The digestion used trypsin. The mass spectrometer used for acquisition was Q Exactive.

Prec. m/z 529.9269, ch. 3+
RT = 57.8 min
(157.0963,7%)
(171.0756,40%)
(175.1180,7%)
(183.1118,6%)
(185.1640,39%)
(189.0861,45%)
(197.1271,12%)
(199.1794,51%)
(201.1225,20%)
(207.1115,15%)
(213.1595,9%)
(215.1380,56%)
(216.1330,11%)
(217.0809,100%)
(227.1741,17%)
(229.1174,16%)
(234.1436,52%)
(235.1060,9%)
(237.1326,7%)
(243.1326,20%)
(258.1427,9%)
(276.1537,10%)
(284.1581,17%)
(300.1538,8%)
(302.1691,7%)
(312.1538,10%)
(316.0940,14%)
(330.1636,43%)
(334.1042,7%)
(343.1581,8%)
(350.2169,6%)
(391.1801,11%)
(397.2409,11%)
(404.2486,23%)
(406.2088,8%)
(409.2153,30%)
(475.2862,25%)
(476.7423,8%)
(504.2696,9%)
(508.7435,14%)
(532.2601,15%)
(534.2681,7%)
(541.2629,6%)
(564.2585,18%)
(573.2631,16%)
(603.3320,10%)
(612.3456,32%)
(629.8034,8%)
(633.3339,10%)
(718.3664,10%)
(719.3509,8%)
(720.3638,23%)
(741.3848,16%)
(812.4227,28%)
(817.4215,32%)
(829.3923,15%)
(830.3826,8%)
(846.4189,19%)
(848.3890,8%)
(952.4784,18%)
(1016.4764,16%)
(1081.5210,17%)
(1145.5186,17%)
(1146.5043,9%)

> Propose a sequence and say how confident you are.
TDLIEGM[+15.9949]AEHAGISK, 99%

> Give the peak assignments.
mz,ion
217.0809,b2
215.1380,int IE-28
234.1436,y2
199.1794,int LI-28
189.0861,a2
330.1636,b3
612.3456,y6
812.4227,y8
475.2862,y5
404.2486,y4
201.1225,int IS
243.1326,int IE
952.4784,y10-64
564.2585,y11-18^2
1145.5186,y11
1081.5210,y11-64
227.1741,int LI
229.1174,int DL
1016.4764,y10
573.2631,y11^2
741.3848,y7
316.0940,int EGM[+15.9949]-18
508.7435,y10^2
216.1330,y2-18
312.1538,b3-18
258.1427,int GIS
629.8034,y12^2
300.1538,int IEG
476.7423,y10-64^2
334.1042,int EGM[+15.9949]
302.1691,a3
541.2629,y11-64^2
183.1118,int IS-18